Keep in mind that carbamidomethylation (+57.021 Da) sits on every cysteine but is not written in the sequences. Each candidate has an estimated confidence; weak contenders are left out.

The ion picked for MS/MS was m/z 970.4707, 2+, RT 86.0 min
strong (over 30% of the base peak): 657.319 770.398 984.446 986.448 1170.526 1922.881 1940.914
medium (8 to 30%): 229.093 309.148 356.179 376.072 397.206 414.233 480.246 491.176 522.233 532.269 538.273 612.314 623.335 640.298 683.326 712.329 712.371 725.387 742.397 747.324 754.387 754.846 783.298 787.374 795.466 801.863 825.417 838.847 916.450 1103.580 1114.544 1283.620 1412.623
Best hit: VSNLNEIWCNSFSIEK
ID confidence: high
Modified residues: only the fixed ones
Chemical formula: C85H130N22O28S
Monoisotopic mass: 1938.9146 Da
Mass error: +6.3 ppm
Explained intensity: 34%
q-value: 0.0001
Species: Schizosaccharomyces pombe
Measured neutral mass: 1938.927 Da
Residues the ladder does not order: V1-L4, C9-S11, F12-K16
Peak annotations:
ion	m/z
b6	657.32
b7	770.40
y8	984.45
y9	1170.53
b4	414.23
y11	1412.62
y12-H2O^2+	754.85
y5	623.34
b6-NH3	640.30
y10	1283.62
b4-NH3	397.21

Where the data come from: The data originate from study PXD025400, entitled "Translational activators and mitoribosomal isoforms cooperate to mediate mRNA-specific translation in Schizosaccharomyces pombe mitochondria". Derived from Schizosaccharomyces pombe 927. Conditions of this sample: material: mitochondria; extract: anti-cMyc immunoprecipitate. Cleaved with trypsin. Instrument | timsTOF Pro.